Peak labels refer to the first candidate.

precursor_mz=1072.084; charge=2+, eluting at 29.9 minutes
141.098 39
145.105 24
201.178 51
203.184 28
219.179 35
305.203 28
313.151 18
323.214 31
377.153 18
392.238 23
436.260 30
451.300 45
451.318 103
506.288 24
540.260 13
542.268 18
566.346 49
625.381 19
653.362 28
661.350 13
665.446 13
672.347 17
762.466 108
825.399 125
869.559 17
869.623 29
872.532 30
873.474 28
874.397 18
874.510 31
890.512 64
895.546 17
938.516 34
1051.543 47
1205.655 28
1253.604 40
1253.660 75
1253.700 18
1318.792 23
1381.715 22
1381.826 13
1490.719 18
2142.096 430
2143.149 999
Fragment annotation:
y1 +K(+304.21): 451.318
y2 +D: 566.346
y4 +PV: 762.466
y5 +Q: 890.512
y8 +LSD: 1205.655
b1 +(+304.21)-S: 392.238
b3 +GG: 506.288
b4 +F: 653.362
b6 +GD: 825.399
b11: 1381.715
parent: 2143.149
Best hit: (+304.21)-SGGFGDILSDQPVDK(+304.21), probability 99%
Modifications: an iTRAQ 8-plex tag on the N-terminus and an iTRAQ 8-plex tag on K15
Elemental formula: C80[13C]14H151N23[15N]2O31
Calculated monoisotopic mass: 2142.1418 Da
Intensity explained: 55%
Backbone bonds with an ion: 9 of 14
Measured neutral mass: 2142.153 Da

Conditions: The sample comes from Arachis hypogaea. Proteolytic enzyme: trypsin. Acquisition instrument: TripleTOF 5600.